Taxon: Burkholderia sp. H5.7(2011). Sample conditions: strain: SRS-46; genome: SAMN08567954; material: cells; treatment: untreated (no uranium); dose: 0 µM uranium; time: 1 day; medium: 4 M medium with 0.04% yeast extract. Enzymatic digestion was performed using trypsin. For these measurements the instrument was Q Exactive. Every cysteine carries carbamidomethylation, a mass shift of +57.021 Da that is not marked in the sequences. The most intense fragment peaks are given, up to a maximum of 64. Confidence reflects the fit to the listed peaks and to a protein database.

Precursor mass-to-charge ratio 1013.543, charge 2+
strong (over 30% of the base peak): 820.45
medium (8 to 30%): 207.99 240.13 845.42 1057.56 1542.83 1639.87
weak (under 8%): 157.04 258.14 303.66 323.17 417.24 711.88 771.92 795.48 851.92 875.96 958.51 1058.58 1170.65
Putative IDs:
#1 ASVEPPQFIVLHYQGAAAK (0.90)
Calculated monoisotopic mass: 2025.0684 Da | From protein: Probable cytosol aminopeptidase (pepA, A0ABN5CRH2) | Protein positions: 247-265
Fragment matches:
- 820.45: y15^2
- 1639.87: y15
- 240.13: b3-18
- 845.42: y8
- 1057.56: y10
- 1542.83: y14
- 1170.65: y11
- 771.92: y14^2
- 258.14: b3
- 417.24: y5
- 958.51: y9
- 875.96: y16-18^2
- 323.17: internal PPQ